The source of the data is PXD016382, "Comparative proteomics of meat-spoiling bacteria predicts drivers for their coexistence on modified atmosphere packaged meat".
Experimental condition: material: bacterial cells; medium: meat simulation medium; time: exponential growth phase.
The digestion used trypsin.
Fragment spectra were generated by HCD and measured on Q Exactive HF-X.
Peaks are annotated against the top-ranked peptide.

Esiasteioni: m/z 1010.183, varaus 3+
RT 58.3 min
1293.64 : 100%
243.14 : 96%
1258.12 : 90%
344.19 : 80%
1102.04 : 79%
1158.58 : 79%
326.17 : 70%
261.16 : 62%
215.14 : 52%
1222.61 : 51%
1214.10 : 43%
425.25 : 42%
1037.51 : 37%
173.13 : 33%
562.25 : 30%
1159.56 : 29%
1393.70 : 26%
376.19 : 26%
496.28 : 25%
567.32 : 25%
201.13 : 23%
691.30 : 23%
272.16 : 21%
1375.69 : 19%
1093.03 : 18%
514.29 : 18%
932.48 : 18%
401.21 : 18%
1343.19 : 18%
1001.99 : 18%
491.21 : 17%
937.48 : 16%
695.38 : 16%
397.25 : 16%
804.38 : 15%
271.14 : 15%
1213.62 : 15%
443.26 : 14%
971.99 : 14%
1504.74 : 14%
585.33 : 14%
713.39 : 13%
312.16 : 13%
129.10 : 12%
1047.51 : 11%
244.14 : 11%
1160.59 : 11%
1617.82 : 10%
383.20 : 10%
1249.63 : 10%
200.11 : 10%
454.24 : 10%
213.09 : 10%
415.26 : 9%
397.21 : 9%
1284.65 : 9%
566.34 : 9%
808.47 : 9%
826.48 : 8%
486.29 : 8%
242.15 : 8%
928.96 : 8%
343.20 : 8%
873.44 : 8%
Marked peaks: 129.10 y1-H2O | 173.13 internal-TV-CO | 200.11 internal-AQ | 201.13 internal-TV | 215.14 a2 | 242.15 internal-QI | 243.14 b2 | 244.14 y2-NH3 | 261.16 y2 | 271.14 internal-AAQ | 272.16 internal-TVA | 326.17 b3-H2O | 343.20 internal-TVAA | 344.19 b3 | 376.19 y3 | 401.21 internal-ETVA | 415.26 a4 | 425.25 b4-H2O | 443.26 b4 | 491.21 y4 | 496.28 b5-H2O | 514.29 b5 | 562.25 y5 | 567.32 b6-H2O | 585.33 b6 | 691.30 y6 | 695.38 b7-H2O | 713.39 b7 | 804.38 y7 | 808.47 b8-H2O | 826.48 b8 | 873.44 y15 2+ | 928.96 y16-NH3 2+ | 932.48 y8 | 937.48 y16 2+ | 1001.99 y17 2+ | 1037.51 y18 2+ | 1047.51 y9 | 1093.03 y19-H2O 2+ | 1102.04 y19 2+ | 1158.58 y20 2+ | 1160.59 y10 | 1213.62 y21-H2O 2+ | 1214.10 y21-NH3 2+ | 1222.61 y21 2+ | 1249.63 y22-NH3 2+ | 1258.12 y22 2+ | 1284.65 y23-H2O 2+ | 1293.64 y23 2+ | 1343.19 y24 2+ | 1375.69 y12 | 1393.70 y25 2+ | 1504.74 y13 | 1617.82 y14
Top candidate: LETVAAQIEAEQQLESQLDKLEADDNK
Est. probability: 99%
Lower-ranked matches: nothing close
Modifications: none
Chemical formula: C127H210N34O51
Theoretical neutral mass: 3027.4884 Da
Share of listed intensity explained: 92%
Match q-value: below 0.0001
Source protein: Membrane protein (C122C_0337, A0ABP2B6T4)
Residues: 301-327
Neutral mass: 3027.527 Da